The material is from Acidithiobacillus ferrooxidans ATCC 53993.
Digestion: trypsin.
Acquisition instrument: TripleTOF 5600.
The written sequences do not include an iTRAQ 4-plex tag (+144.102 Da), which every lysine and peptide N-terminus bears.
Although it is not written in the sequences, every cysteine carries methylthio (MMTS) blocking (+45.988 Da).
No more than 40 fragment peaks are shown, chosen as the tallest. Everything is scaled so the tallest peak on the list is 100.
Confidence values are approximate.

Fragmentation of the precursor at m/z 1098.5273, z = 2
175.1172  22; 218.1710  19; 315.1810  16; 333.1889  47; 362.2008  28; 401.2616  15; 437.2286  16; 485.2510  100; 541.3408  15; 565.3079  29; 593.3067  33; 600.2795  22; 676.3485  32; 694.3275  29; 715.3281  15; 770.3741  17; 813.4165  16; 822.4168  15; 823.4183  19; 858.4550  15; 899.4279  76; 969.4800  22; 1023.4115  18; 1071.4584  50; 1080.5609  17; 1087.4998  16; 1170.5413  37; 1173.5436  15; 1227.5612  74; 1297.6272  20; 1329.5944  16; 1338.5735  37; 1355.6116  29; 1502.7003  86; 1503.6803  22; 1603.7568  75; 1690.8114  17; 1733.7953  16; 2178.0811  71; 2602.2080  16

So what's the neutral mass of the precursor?
It is 2195.040 Da, since (m/z − 1.00728) × 2 gives that value.

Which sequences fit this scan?
  TSPYTFQGVGDEGLDYFR: confident

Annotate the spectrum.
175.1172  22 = y1; 218.1710  19 = n/a; 315.1810  16 = b2-H2O; 333.1889  47 = b2; 362.2008  28 = n/a; 401.2616  15 = n/a; 437.2286  16 = n/a; 485.2510  100 = y3; 541.3408  15 = n/a; 565.3079  29 = a4; 593.3067  33 = b4; 600.2795  22 = y4; 676.3485  32 = b5-H2O; 694.3275  29 = n/a; 715.3281  15 = n/a; 770.3741  17 = y6; 813.4165  16 = n/a; 822.4168  15 = n/a; 823.4183  19 = b6-H2O; 858.4550  15 = n/a; 899.4279  76 = y7; 969.4800  22 = b7; 1023.4115  18 = n/a; 1071.4584  50 = y9; 1080.5609  17 = n/a; 1087.4998  16 = n/a; 1170.5413  37 = y10; 1173.5436  15 = n/a; 1227.5612  74 = y11; 1297.6272  20 = b11; 1329.5944  16 = n/a; 1338.5735  37 = y12-NH3; 1355.6116  29 = y12; 1502.7003  86 = y13; 1503.6803  22 = n/a; 1603.7568  75 = y14; 1690.8114  17 = n/a; 1733.7953  16 = n/a; 2178.0811  71 = n/a; 2602.2080  16 = n/a

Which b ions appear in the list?
b2, b4, b7 and b11.

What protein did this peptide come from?
3-deoxy-7-phosphoheptulonate synthase (aroF, A0A2W1K5J3), residues 134 to 151; number of other genes with the same peptide: 1.